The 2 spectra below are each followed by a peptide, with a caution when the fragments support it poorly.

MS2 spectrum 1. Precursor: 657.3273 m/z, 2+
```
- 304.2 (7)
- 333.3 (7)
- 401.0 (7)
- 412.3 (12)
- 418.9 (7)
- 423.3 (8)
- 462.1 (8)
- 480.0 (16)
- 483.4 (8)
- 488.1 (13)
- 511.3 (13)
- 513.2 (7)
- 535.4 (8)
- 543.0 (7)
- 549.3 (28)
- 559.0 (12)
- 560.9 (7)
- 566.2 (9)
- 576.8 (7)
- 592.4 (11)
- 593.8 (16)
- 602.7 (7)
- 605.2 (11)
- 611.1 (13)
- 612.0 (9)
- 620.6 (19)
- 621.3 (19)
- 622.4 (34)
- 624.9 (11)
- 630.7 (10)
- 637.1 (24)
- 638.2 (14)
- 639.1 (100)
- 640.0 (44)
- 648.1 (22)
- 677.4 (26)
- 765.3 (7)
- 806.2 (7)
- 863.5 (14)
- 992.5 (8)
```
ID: YSAEWKSTVSR (confident, 99%)
Elemental formula: C58H88N16O19 | Bonds covered: 5 of 10 | Species: Homo sapiens
Interpreted peaks: b(3)-H2O+ = 304.2 | y(4)+ = 462.1 | y(5)+ = 549.3 | b(5)+ = 637.1 | prec-H2O++ = 648.1 | y(6)+ = 677.4 | b(6)+ = 765.3 | y(7)+ = 863.5 | y(8)+ = 992.5

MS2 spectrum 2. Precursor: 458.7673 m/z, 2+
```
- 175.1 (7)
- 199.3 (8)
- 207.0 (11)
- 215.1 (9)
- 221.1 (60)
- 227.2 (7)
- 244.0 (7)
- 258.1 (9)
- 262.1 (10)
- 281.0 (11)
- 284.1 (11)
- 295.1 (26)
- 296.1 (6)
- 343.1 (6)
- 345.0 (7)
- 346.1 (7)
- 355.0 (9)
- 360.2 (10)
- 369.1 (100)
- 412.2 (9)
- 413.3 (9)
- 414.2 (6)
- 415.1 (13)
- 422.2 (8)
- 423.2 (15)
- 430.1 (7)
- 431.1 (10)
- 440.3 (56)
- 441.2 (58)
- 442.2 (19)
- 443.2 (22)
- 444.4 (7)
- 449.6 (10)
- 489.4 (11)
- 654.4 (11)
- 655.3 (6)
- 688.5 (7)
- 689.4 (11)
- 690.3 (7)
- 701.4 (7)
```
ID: unidentified

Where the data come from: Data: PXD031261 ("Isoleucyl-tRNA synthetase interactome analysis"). The material is from Homo sapiens. Sample conditions: strain: HEK293T; material: cells (anti-Flag affinity purification eluate); treatment: bait: Flag-tagged IARS1 construct; extract: anti-Flag immunoprecipitation, in-gel trypsin digest. The sample was digested using trypsin. Acquired on Orbitrap Fusion Lumos. Fragments were measured at unit resolution, so match them within 0.5 m/z.